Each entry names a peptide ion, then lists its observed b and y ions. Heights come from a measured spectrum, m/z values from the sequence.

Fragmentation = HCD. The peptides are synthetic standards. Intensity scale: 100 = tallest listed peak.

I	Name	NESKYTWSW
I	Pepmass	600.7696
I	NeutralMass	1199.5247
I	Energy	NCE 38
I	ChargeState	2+
 mass/charge    Abund (%)          Ion
======================================
      205.10          100          y1+
      244.09           37          b2+
      292.13           71          y2+
      331.12           10          b3+
      459.22            4          b4+
      478.21            3          y3+
      622.28           11          b5+
      723.33            8          b6+
      870.41            3          y6+
      909.41            2          b7+
      957.45            6          y7+

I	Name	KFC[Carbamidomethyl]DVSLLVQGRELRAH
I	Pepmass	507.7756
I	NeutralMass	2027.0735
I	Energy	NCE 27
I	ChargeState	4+
 mass/charge    Abund (%)          Ion
======================================
      156.08           37          y1+
      355.87            6        y9+++
      369.17            3         b6++
      393.56            9       y10+++
      419.74            4         y7++
      425.71            2         b7++
      431.26            2       y11+++
      483.77           28         y8++
      533.30           79         y9++
      551.23           16          b4+
      589.84          100        y10++
      646.38           34        y11++
      650.30           10          b5+
      689.90           32        y12++
      737.33           16          b6+
      823.44            3        b14++
      850.41           16          b7+
      963.50            3          b8+

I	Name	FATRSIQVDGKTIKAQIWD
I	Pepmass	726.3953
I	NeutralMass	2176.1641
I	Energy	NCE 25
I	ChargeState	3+
 mass/charge    Abund (%)          Ion
======================================
      134.04           20          y1+
      320.12           55          y2+
      320.16           10          b3+
      402.72           20         b7++
      551.82           10         y9++
      580.33           27        y10++
      602.33            8        b11++
      637.84            7        y11++
      652.85           19        b12++
      676.38           40          b6+
      709.39           26        b13++
      760.40            9          y6+
      773.44           16        b14++
      804.44           17          b7+
      872.99           26        b16++
      873.48           41          y7+
      903.50           13          b8+
      929.53          100        b17++
      974.53           35          y8+
     1018.53           43          b9+
     1075.55           11         b10+

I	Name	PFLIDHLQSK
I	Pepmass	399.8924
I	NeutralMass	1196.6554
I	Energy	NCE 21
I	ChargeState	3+
 mass/charge    Abund (%)          Ion
======================================
      147.11            9          y1+
      234.14            7          y2+
      245.13           19          b2+
      306.68           15         y5++
      358.21            7          b3+
      362.19           26         b6++
      362.20           26          y3+
      364.19            6         y6++
      418.74            4         b7++
      420.73           23         y7++
      471.30            2          b4+
      475.29           18          y4+
      477.27           88         y8++
      482.77            6         b8++
      526.28            4         b9++
      550.81          100         y9++
      586.32           10          b5+
      612.35            7          y5+
      723.38            4          b6+
      727.37           14          y6+
      840.46           10          y7+

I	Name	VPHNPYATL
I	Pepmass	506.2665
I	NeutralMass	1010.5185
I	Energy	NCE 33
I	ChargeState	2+
 mass/charge    Abund (%)          Ion
======================================
      132.10           72          y1+
      197.13           11          b2+
      233.15          100          y2+
      273.15            5         b5++
      304.19            5          y3+
      334.19           16          b3+
      440.72            4         b8++
      448.23           64          b4+
      545.28           15          b5+
      708.35           21          b6+
      779.38           45          b7+
      880.43           12          b8+

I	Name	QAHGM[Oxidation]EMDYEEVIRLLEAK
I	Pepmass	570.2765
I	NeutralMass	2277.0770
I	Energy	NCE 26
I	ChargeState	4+
 mass/charge    Abund (%)          Ion
======================================
      147.11            6          y1+
      218.15           15          y2+
      271.11            2         b5++
      335.63           15         b6++
      401.15            5         b7++
      454.93            7       y11+++
      458.67           10         b8++
      471.31            5         y8++
      535.83           20         y9++
      540.20            2         b9++
      541.22            2          b5+
      600.35           29        y10++
      670.26           17          b6+
      681.89           45        y11++
      693.67            2       y17+++
      717.35            4       y18+++
      739.40          100        y12++
      804.92           12        y13++
      869.44            4        y14++
      916.33            4          b8+

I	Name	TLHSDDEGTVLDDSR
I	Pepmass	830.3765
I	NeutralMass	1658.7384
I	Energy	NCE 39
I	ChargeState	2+
 mass/charge    Abund (%)          Ion
======================================
      175.12           22          y1+
      215.14            2          b2+
      262.15          100          y2+
      352.20           20          b3+
      377.18           29          y3+
      492.20            8          y4+
      605.29            5          y5+
      669.28            1          b6+
      704.36            2          y6+
      723.31            2        y13++
      862.43           16          y8+
      991.47           15          y9+
     1106.50           14         y10+
     1221.52            8         y11+
     1308.56           24         y12+

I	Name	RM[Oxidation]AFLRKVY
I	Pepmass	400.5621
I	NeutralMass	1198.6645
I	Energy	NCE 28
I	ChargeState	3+
 mass/charge    Abund (%)          Ion
======================================
      182.08          100          y1+
      281.15            7          y2+
      304.14            6          b2+
      375.18           25          b3+
      396.22           10         b6++
      409.24            3          y3+
      448.77            4         y7++
      460.27           80         b7++
      509.80           79         b8++
      522.25           11          b4+
      565.35            9          y4+
      635.33            2          b5+
      678.43           15          y5+
      825.50            3          y6+
      896.54            2          y7+

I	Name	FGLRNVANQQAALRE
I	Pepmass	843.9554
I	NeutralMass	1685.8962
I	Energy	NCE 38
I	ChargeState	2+
 mass/charge    Abund (%)          Ion
======================================
      148.06            6          y1+
      205.10           24          b2+
      304.16           19          y2+
      318.18            7          b3+
      379.72            3         b7++
      417.25           13          y3+
      436.74            8         b8++
      474.28           27          b4+
      488.28           17          y4+
      500.76           31         y9++
      500.77           31         b9++
      559.32           20          y5+
      564.80           18        b10++
      588.33           15          b5+
      600.32           15        b11++
      635.84            4        b12++
      685.37            8        y12++
      687.38           33          y6+
      687.39           33          b6+
      741.91            5        y13++
      758.43           34          b7+
      770.42           36        y14++
      770.43           36        b14++
      815.44           18          y7+
      872.47           36          b8+
      929.48           34          y8+
     1000.52          100          y9+
     1000.53          100          b9+
     1099.59           30         y10+
     1128.59           14         b10+
     1199.63           13         b11+
     1213.63           45         y11+
     1270.67           18         b12+
     1383.75            7         b13+